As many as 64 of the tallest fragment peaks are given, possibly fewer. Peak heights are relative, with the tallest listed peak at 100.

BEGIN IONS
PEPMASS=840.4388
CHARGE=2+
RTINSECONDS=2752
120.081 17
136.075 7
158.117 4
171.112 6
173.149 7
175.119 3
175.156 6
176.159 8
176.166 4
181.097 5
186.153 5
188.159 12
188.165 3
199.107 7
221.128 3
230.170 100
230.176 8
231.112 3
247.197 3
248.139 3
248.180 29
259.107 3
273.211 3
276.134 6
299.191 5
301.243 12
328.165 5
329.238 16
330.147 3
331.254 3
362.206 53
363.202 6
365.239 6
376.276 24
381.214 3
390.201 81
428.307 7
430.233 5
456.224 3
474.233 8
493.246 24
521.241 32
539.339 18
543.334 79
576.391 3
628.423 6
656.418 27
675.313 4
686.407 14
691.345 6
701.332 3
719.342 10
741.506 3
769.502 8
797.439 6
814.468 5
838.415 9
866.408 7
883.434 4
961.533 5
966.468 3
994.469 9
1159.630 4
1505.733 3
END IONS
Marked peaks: y1 at 376.276, y2 at 539.339, y3 at 686.407, y4 at 814.468, y5 at 961.533, y7 at 1159.630, b1 at 390.201, b2 at 521.241, b4 at 719.342, b5 at 866.408, b6 at 994.469, y4-NH3 at 797.439, b4-H2O at 701.332, a1 at 362.206, a2 at 493.246, a4 at 691.345, a5 at 838.415, a6 at 966.468, internal PT-CO at 171.112, internal PT-H2O at 181.097, internal PT at 199.107, internal FQ-CO at 248.139, internal FQ at 276.134, internal MPT at 330.147, internal PTFQ at 474.233, Imm-F at 120.081, Imm-Y at 136.075, cleaved tag at 230.170
First choice: [+229.1629]-C[+57.0215]MPTFQFYK[+229.1629]
Match confidence: 99%
Elemental formula: C73[13C]8H120N14[15N]2O18S2
Precursor error: +0.8 ppm
Share of listed intensity explained: 61%
Backbone bonds with an ion: 7 of 8

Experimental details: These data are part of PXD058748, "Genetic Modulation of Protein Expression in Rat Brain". Sample: Rattus norvegicus. Sample conditions: material: whole brain. Protein digestion was performed with trypsin. Instrument used: Orbitrap Fusion. Fragmentation used: HCD.